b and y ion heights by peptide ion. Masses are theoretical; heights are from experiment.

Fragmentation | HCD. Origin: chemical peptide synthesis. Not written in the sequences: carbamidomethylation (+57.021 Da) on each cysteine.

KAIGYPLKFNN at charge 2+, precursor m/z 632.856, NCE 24
133.061 / 12 y1
200.139 / 20 b2
247.104 / 20 y2
313.223 / 32 b3
370.245 / 12 b4
394.172 / 17 y3
509.808 / 6 b9^2+
522.267 / 14 y4
533.308 / 83 b5
566.829 / 35 b10^2+
630.361 / 2 b6
635.351 / 9 y5
732.404 / 100 y6
743.445 / 15 b7
871.540 / 22 b8
895.467 / 13 y7
952.489 / 35 y8
1018.608 / 12 b9
1065.573 / 27 y9
1136.610 / 20 y10

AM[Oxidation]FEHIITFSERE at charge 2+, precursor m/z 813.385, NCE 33
148.060 / 2 y1
219.080 / 23 b2
304.162 / 12 y2
366.148 / 12 b3
433.204 / 3 y3
495.191 / 6 b4
520.236 / 14 y4
566.293 / 27 y9^2+
630.815 / 6 y10^2+
632.250 / 25 b5
667.305 / 16 y5
704.349 / 15 y11^2+
739.858 / 3 b12^2+
745.334 / 16 b6
768.352 / 57 y6
777.867 / 5 y12^2+
858.418 / 6 b7
881.436 / 100 y7
959.466 / 2 b8
994.520 / 58 y8
1131.579 / 42 y9
1193.566 / 1 b10
1260.622 / 14 y10
1322.609 / 1 b11
1407.690 / 12 y11

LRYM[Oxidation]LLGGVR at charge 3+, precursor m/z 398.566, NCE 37
137.597 / 1 y2^2+
166.108 / 1 y3^2+
175.119 / 36 y1
194.619 / 1 y4^2+
217.132 / 3 b3^2+
251.161 / 1 y5^2+
270.192 / 19 b2
274.187 / 3 y2
290.649 / 4 b4^2+
331.209 / 6 y3
388.230 / 100 y4
433.256 / 32 b3
501.314 / 22 y5
580.291 / 35 b4
614.398 / 3 y6
693.375 / 7 b5

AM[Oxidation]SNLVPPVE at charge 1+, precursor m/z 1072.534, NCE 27
219.080 / 1 b2
247.129 / 1 y2
306.112 / 1 b3
344.182 / 2 y3
420.155 / 1 b4
441.234 / 100 y4
533.239 / 6 b5
540.303 / 2 y5
632.307 / 8 b6
729.360 / 1 b7
925.481 / 1 b9

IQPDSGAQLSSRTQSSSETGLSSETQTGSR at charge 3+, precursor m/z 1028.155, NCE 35
175.119 / 15 y1
242.150 / 44 b2
319.172 / 10 y3
420.220 / 12 y4
548.279 / 10 y5
649.326 / 35 y6
865.401 / 25 y8
952.433 / 51 y9
1087.002 / 18 y21^2+
1122.539 / 18 y11
1143.544 / 24 y22^2+
1207.573 / 18 y23^2+
1223.586 / 28 y12
1243.092 / 11 y24^2+
1271.602 / 14 y25^2+
1315.118 / 78 y26^2+
1352.629 / 11 y13
1372.632 / 18 y27^2+
1421.158 / 100 y28^2+
1439.661 / 9 y14
1526.693 / 12 y15